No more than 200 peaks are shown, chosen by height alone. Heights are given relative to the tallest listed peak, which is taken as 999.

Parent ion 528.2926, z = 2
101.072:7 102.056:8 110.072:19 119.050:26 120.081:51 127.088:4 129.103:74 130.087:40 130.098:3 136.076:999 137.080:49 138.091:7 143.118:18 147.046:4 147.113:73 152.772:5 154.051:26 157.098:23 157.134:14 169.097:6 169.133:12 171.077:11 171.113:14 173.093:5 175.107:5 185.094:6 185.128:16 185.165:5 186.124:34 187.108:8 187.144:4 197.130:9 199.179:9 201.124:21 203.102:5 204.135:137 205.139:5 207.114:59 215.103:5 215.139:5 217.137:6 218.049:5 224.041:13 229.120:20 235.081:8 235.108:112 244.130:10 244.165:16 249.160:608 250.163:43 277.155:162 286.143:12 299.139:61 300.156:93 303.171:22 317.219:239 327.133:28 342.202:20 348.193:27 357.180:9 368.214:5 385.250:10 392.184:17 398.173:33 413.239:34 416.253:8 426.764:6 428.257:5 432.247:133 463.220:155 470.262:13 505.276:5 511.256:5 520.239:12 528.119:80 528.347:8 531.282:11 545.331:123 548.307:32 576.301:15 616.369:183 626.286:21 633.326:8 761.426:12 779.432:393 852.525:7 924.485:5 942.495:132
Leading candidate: IYYALDLGK [0.99]
Mods: none
Formula: C51H78N10O14
Error: +0.7 ppm
Share of listed intensity explained: 87%
Backbone bonds with an ion: 8 of 8
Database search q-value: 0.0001
Source protein: UPF0354 protein YtpQ (ytpQ, O34496)
Location: 120-128
Measured neutral mass: 1054.571 Da
Stretches of unproven order: none
Peaks accounted for: 136.076 -> Y immonium, 249.160 -> a2, 779.432 -> y7, 317.219 -> y3, 616.369 -> y6, 277.155 -> b2, 463.220 -> internal-YALD, 204.135 -> y2, 432.247 -> y4, 942.495 -> y8, 545.331 -> y5, 235.108 -> internal-YA, 300.156 -> internal-ALD, 129.103 -> y1-H2O, 147.113 -> y1, 299.139 -> internal-YY-CO, 207.114 -> internal-YA-CO, 137.080 -> Y immonium M+1, 250.163 -> a2 M+1, 130.087 -> y1-NH3, 413.239 -> internal-ALDL, 186.124 -> y2-H2O, 398.173 -> internal-YYA, 327.133 -> internal-YY, 348.193 -> internal-YAL, 201.124 -> internal-LD-CO, 229.120 -> internal-LD, 342.202 -> internal-LDL, 143.118 -> internal-LG-CO, 185.128 -> internal-AL, 171.113 -> internal-LG, 157.134 -> internal-AL-CO, 286.143 -> internal-DLG, 761.426 -> y7-H2O, 187.108 -> y2-NH3, 924.485 -> y8-H2O, 205.139 -> y2 M+1, 511.256 -> b4

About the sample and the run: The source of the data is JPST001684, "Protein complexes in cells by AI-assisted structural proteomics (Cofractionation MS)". The analysed material came from Bacillus subtilis subsp. subtilis str. 168. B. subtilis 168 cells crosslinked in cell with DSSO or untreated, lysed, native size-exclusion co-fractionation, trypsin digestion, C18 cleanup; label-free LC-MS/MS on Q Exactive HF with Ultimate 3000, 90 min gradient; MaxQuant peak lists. Sample details: strain: 168. Enzyme: trypsin.